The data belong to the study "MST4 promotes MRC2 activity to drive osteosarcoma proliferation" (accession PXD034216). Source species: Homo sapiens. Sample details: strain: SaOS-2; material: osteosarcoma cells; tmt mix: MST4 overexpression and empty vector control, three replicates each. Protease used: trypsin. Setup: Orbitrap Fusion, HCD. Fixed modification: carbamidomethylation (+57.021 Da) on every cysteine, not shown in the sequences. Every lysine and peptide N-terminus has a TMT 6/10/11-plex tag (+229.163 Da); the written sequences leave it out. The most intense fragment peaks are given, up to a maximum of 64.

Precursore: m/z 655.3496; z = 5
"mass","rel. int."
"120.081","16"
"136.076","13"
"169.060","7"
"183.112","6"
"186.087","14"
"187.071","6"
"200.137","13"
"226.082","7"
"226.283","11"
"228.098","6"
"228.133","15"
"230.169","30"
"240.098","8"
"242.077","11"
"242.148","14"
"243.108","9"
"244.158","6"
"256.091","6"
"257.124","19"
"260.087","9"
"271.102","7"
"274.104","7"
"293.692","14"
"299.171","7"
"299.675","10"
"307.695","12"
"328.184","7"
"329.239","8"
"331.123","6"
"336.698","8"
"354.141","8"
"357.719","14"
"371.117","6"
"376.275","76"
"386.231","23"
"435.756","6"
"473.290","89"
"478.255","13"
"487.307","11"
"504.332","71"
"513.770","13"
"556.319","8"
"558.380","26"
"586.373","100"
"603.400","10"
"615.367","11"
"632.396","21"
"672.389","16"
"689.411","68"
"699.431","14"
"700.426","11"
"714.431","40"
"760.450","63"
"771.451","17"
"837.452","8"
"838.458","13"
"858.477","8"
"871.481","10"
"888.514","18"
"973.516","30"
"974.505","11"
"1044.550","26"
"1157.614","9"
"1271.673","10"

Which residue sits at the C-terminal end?
Residue: lysine (K).

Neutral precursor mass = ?
3271.712 Da [(m/z − 1.00728) × 5].

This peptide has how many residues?
It has 28 residues.

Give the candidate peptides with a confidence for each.
#1 VSGLQGSDALNIQQNQTSGGSLQAGQQK, secure, 99%

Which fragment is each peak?
- y1+, 376.275
- y2+, 504.332
- y3+, 632.396
- y4+, 689.411
- y5+, 760.450
- y6+, 888.514
- b1+, 329.239
- b3+, 473.290
- b4+, 586.373
- b5+, 714.431
- b6+, 771.451
- b7+, 858.477
- b8+, 973.516
- b9+, 1044.550
- b11+, 1271.673
- y2-NH3+, 487.307
- y2-NH3++, 244.158
- y3-NH3+, 615.367
- y4-NH3+, 672.389
- y4-NH3++, 336.698
- y6-NH3+, 871.481
- a4+, 558.380
- internal QG, 186.087
- internal DA, 187.071
- internal LN-CO, 200.137
- internal LN, 228.133
- internal GSD-H2O, 242.077
- internal LQ, 242.148
- internal QN, 243.108
- internal SDA-H2O, 256.091
- internal QQ, 257.124
- internal GSD, 260.087
- internal SDA, 274.104
- internal GLQ, 299.171
- internal GSDA, 331.123
- intact tag, 230.169

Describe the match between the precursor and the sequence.
Computed m/z 655.3505, giving -1.4 ppm error.

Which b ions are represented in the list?
b1, b3, b4, b5, b6, b7, b8, b9 and b11.

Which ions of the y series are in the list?
y1, y2, y3, y4, y5 and y6.